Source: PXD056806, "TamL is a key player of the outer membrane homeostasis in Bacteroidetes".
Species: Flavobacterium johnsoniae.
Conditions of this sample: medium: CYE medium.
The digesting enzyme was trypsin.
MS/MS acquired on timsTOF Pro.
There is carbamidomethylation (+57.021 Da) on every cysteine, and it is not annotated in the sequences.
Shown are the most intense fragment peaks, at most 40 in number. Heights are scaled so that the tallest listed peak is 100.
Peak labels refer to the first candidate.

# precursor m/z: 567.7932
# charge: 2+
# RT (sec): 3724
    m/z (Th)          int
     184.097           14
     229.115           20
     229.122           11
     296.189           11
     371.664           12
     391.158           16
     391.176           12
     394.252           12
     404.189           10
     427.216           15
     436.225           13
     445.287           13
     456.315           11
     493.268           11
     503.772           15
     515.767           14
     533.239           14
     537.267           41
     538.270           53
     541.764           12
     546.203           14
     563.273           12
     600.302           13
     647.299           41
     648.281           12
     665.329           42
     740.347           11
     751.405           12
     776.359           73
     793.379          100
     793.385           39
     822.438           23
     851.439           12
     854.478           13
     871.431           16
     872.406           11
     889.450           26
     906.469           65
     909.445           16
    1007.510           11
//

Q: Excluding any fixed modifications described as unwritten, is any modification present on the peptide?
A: No, nothing to report.

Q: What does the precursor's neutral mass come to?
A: Multiplying (m/z − 1.00728) by 2 gives a neutral mass of 1133.572 Da.

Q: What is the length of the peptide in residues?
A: Length: 9 residues.

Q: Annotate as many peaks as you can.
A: 537.267 = y4 | 665.329 = y5 | 793.385 = y6 | 906.469 = y7 | 776.359 = y6-NH3 | 889.450 = y7-NH3 | 533.239 = int(QQFE)

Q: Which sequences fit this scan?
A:
* DLLQQFENK (secure)